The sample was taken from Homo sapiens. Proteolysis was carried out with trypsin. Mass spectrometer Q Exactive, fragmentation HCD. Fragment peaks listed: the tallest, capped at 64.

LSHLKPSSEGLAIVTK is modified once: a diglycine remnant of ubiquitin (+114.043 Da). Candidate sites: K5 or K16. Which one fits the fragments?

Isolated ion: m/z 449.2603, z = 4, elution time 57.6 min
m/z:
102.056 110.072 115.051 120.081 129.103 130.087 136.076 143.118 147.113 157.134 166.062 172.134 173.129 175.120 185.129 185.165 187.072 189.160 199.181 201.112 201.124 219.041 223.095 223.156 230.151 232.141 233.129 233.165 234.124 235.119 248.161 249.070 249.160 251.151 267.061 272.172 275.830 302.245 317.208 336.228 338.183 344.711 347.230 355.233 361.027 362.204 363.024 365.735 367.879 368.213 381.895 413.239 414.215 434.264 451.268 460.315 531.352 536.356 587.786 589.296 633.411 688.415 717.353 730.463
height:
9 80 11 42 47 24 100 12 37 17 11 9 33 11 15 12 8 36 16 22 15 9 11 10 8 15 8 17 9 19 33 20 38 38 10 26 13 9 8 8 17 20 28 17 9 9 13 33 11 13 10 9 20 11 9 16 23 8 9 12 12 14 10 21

Position of the modification: K5. Written out: LSHLK(gg)PSSEGLAIVTK. K5 fits y1 at 147.113, y2 at 248.161 and y3 at 347.230; the alternative, K16, fails to.

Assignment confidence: confident, 99%
Fragment ions: imm(E) 102.056, imm(H) 110.072, y1-18 129.103, y1-17 130.087, y1 147.113, a2 173.129, b2 201.124, y2-18 230.151, y2 248.161, b3 338.183, y3 347.230, GLAI internal 355.233, b4 451.268, y4 460.315, y5 531.352